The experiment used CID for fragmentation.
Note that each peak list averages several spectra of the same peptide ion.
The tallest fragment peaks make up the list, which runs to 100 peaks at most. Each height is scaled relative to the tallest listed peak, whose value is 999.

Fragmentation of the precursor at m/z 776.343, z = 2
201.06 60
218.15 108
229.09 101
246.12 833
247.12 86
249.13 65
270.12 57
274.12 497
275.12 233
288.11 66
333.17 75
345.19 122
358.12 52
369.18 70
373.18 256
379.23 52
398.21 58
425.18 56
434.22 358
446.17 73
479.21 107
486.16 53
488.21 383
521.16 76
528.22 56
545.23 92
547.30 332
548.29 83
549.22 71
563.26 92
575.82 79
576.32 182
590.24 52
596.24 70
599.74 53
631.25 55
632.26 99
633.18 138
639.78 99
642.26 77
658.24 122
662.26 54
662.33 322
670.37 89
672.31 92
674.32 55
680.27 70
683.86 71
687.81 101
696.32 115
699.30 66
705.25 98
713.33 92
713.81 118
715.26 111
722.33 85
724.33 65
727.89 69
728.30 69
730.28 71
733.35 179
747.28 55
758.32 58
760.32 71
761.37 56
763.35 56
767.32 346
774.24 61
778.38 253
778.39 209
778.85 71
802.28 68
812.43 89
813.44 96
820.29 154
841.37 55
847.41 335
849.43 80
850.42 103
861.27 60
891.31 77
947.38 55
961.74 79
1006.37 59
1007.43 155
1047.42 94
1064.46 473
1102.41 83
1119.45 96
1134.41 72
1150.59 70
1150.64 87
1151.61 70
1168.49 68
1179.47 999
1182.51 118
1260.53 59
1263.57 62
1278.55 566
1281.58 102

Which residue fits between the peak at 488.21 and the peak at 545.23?
The distance between the peaks is 57.02, which fits the residue mass of glycine (G), 57.02.

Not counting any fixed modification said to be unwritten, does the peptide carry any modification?
Yes. Present: carbamidomethylation on C1 and carbamidomethylation on C6.

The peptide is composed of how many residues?
Residues: 14.

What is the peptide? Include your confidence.
C(cam)LVDGC(cam)NADLTDAK
Probability: 99%

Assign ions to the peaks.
{"y11": 1179.47, "a2": 246.12, "y12": 1278.55, "b2": 274.12, "y10": 1064.46, "b4": 488.21, "y4": 434.22, "p-H2O^2": 767.32, "y8": 847.41, "y5": 547.30, "y6": 662.33, "b3": 373.18, "y7": 733.35, "y9": 1007.43, "a3": 345.19, "y13^2": 696.32, "y2": 218.15, "y13-NH3^2": 687.81, "y12^2": 639.78, "b6": 705.25, "y10-NH3": 1047.42, "b5": 545.23, "a2 13C": 247.12, "y5 13C": 548.29, "y3": 333.17, "b7-NH3": 802.28, "internal-TDA": 288.11, "y12-H2O": 1260.53, "y12-NH3^2": 631.25, "y11^2": 590.24}